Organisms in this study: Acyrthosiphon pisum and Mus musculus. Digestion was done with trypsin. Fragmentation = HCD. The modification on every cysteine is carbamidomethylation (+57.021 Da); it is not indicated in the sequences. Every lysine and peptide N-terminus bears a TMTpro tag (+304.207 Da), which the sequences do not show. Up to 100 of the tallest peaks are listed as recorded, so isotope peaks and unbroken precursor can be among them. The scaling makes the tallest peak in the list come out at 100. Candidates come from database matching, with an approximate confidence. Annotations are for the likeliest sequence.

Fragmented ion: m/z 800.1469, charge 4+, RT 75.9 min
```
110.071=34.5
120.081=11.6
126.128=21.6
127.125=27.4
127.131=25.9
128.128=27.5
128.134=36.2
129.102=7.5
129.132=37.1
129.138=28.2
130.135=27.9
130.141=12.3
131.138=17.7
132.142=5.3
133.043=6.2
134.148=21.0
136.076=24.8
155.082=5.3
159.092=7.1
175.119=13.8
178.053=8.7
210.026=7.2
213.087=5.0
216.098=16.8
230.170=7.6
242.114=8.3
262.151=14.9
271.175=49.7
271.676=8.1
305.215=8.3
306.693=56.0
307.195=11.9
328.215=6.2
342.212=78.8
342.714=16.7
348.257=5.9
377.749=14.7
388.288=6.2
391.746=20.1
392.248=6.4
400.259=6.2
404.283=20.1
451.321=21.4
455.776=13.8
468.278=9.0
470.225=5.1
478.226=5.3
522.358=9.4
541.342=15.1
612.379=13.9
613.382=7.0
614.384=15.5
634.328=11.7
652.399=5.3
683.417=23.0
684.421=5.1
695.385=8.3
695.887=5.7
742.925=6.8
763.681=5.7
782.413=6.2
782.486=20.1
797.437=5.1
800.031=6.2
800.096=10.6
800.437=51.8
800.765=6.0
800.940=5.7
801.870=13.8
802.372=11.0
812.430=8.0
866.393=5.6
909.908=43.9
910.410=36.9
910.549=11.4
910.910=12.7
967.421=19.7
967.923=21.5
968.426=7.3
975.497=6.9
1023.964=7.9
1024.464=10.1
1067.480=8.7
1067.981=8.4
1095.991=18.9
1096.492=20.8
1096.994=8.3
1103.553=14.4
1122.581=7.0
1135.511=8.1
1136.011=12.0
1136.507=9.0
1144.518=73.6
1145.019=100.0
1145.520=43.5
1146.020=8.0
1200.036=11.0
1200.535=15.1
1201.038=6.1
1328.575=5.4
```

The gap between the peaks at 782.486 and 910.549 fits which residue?
The gap is 128.063, which matches glutamine (Q), residue mass 128.059.

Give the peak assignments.
175.119	y1 +R
262.151	y2 +S
478.226	y4 +SE
634.328	y5 +R
801.870	y14 2+
866.393	y15 2+ +E
909.908	y16 2+ +S
967.421	y17 2+ +D
1023.964	y18 2+ +L
1067.480	y19 2+ +S
1095.991	y20 2+ +G
1144.518	y21 2+ +P
404.283	b1 +V
541.342	b2 +H
271.175	b2 2+
612.379	b3 +A
306.693	b3 2+
683.417	b4 +A
342.212	b4 2+
782.486	b5 +V
391.746	b5 2+
910.549	b6 +Q
455.776	b6 2+
1328.575	y11-NH3
1135.511	y21-H2O 2+
1200.036	y22-NH3 2+
155.082	PG internal
242.114	PGS internal
470.225	PGSLD internal
110.071	immonium H
120.081	immonium F
133.043	immonium C(cam)
305.215	whole tag
126.128	reporter
127.125	reporter
127.131	reporter
128.128	reporter
128.134	reporter
129.132	reporter
129.138	reporter
130.135	reporter
130.141	reporter
131.138	reporter
132.142	reporter
134.148	reporter
271.676	b2 2+ isotope
307.195	b3 2+ isotope
342.714	b4 2+ isotope
392.248	b5 2+ isotope
613.382	b3 isotope
684.421	b4 isotope
802.372	y14 2+ isotope
910.410	y16 2+ isotope
910.910	y16 2+ 2nd isotope
967.923	y17 2+ isotope
968.426	y17 2+ 2nd isotope
1024.464	y18 2+ isotope
1067.981	y19 2+ isotope
1096.492	y20 2+ isotope
1096.994	y20 2+ 2nd isotope
1136.011	y21-H2O 2+ isotope
1136.507	y21-H2O 2+ 2nd isotope
1145.019	y21 2+ isotope
1145.520	y21 2+ 2nd isotope
1146.020	y21 2+ 3rd isotope
1200.535	y22-NH3 2+ isotope
1201.038	y22-NH3 2+ 2nd isotope

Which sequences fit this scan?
{"VHAAVQPGSLDSESGIFACAFDRSESR": "very strong, 99%"}
Probably co-isolated: ALYCYQPDTEEIYK, 3+, precursor 801.08. Ions: y1 451.321, y2 614.384, b3 652.399, b4 812.430, b5 975.497, b6 1103.553